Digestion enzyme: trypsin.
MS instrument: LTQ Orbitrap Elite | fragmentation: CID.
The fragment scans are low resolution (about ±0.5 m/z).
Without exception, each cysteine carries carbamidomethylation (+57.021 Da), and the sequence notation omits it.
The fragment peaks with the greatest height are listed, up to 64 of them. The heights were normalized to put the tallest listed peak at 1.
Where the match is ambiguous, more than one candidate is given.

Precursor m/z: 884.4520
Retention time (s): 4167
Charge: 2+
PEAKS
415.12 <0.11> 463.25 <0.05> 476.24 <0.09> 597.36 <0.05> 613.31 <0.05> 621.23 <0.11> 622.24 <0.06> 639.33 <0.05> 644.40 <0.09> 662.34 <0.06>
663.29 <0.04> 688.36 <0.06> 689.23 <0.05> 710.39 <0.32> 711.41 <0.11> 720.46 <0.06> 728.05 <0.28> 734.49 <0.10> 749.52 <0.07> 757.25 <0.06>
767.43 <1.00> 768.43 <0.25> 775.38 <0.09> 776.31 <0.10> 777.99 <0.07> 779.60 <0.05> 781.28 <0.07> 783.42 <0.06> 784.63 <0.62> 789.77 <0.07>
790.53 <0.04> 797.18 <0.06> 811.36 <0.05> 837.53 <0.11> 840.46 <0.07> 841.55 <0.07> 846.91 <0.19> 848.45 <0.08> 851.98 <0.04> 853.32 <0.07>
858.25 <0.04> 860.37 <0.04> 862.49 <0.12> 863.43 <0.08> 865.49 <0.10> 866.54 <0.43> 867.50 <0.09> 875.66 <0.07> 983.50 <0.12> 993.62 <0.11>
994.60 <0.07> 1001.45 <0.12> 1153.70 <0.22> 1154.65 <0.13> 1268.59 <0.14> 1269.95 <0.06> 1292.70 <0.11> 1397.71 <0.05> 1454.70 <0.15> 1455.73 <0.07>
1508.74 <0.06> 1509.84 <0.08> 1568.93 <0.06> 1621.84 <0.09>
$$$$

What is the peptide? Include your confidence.
  TVIGEDCIIGPHSEIK: 0.99

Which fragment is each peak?
476.24 y4
597.36 b6-H2O
613.31 y5
710.39 y6
711.41 y6 isotope
728.05 y13++
749.52 y7-H2O
757.25 b7-H2O
767.43 y7
768.43 y7 isotope
775.38 b7
784.63 y14++
860.37 a8
862.49 y8-H2O
863.43 y8-H2O isotope
875.66 parent-H2O++
983.50 b9-H2O
993.62 y9
994.60 y9 isotope
1001.45 b9
1153.70 y10
1154.65 y10 isotope
1268.59 y11
1292.70 b12
1397.71 y12
1454.70 y13
1455.73 y13 isotope
1508.74 b14
1621.84 b15

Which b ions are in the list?
b7, b9, b12, b14 and b15.

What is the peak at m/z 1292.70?
The ion b12 accounts for m/z 1292.70: the first 12 residues (TVIGEDCIIGPH), charge 1+.